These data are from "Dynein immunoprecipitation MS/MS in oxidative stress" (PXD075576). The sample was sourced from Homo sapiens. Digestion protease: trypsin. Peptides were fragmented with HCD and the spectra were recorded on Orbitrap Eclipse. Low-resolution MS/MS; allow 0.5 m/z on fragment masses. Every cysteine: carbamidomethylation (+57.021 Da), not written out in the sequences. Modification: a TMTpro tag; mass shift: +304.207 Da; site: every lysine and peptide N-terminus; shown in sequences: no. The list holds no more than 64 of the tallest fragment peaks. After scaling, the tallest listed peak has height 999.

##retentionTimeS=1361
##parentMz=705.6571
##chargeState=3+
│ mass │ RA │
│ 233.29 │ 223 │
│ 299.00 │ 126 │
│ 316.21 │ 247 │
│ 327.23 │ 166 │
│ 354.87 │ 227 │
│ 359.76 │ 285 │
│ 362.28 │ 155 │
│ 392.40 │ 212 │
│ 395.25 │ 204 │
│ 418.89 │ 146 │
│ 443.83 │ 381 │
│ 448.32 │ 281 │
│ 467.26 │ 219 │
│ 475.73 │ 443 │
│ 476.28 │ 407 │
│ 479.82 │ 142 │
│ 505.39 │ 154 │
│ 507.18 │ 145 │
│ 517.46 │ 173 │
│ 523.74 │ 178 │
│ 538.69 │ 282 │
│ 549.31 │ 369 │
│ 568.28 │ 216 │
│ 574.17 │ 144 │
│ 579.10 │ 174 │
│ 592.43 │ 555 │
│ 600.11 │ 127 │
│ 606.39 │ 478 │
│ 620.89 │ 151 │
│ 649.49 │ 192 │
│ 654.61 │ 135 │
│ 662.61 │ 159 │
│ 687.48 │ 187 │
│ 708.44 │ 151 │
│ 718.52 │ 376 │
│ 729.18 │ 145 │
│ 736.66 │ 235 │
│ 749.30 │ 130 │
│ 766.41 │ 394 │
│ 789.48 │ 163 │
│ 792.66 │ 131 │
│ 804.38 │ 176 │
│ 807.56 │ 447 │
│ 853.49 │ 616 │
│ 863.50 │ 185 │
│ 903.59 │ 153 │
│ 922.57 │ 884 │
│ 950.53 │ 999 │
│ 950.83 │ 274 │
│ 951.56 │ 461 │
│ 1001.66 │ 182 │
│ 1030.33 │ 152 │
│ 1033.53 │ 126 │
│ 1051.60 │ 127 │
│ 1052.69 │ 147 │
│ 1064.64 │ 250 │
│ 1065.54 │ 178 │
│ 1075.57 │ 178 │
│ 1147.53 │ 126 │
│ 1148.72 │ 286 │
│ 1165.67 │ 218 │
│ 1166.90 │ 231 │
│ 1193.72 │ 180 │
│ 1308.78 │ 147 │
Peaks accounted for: y4+ 448.32 | y5+ 549.31 | y6+ 606.39 | y7+ 766.41 | y8+ 853.49 | y9+ 950.53 | y9++ 475.73 | y10+ 1064.64 | y11+ 1193.72 | b1+ 392.40 | b2+ 505.39 | b3+ 592.43 | b4+ 649.49 | b5+ 736.66 | b6+ 807.56 | b7+ 922.57 | b8+ 1051.60 | b9+ 1165.67 | b5-H2O+ 718.52 | b6-H2O+ 789.48 | b8-H2O+ 1033.53 | y10+ M+1 1065.54
Possible peptides:
1) SLSGSADENPSCGTGSER (0.99)
Chemical formula: C76[13C]7H136N24[15N]2O36S
Monoisotopic mass: 2113.9507 Da
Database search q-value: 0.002
Taxon: Homo sapiens
Measured neutral mass: 2113.949 Da